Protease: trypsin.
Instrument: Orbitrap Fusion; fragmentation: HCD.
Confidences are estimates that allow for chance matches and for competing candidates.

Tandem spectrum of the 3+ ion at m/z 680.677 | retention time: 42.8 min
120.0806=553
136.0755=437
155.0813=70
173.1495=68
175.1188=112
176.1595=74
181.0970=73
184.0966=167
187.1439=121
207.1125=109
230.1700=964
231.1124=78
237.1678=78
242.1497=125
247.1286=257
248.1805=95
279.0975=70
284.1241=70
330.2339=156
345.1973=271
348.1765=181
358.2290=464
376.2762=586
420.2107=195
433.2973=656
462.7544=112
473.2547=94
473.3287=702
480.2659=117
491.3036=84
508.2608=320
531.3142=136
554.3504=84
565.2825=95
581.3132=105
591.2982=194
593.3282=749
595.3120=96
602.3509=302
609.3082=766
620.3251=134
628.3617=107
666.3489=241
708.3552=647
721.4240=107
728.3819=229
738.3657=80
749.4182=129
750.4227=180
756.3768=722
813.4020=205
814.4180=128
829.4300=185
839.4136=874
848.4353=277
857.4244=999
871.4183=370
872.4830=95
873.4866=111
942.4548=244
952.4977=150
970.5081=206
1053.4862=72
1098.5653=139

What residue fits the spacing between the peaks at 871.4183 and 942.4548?
They sit 71.0365 apart, and that matches alanine (A) (residue mass 71.0371).

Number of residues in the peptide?
Its length is 13 residues.

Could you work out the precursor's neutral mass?
2039.009 Da = 3 × (m/z − 1.00728).

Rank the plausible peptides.
[TMT6plex]-DYTFTIQAYDC[Carbamidomethyl]GK[TMT6plex], very high

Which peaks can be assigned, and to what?
F immonium: 120.0806
Y immonium: 136.0755
cleaved tag: 230.1700
int(IQ): 242.1497
int(YD): 279.0975
b1: 345.1973
y1: 376.2762
y2: 433.2973
a2: 480.2659
b2: 508.2608
a3: 581.3132
b3-H2O: 591.2982
y3: 593.3282
b3: 609.3082
y4: 708.3552
a4: 728.3819
b4-H2O: 738.3657
b4: 756.3768
a5: 829.4300
b5-H2O: 839.4136
b5: 857.4244
y5: 871.4183
y6: 942.4548
b6-H2O: 952.4977
b6: 970.5081
y7-NH3: 1053.4862
b7: 1098.5653

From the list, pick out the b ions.
b1, b2, b3, b4, b5, b6 and b7.

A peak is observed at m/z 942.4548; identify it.
That peak, m/z 942.4548, is y6: the last 6 residues (AYDCGK), charge 1+.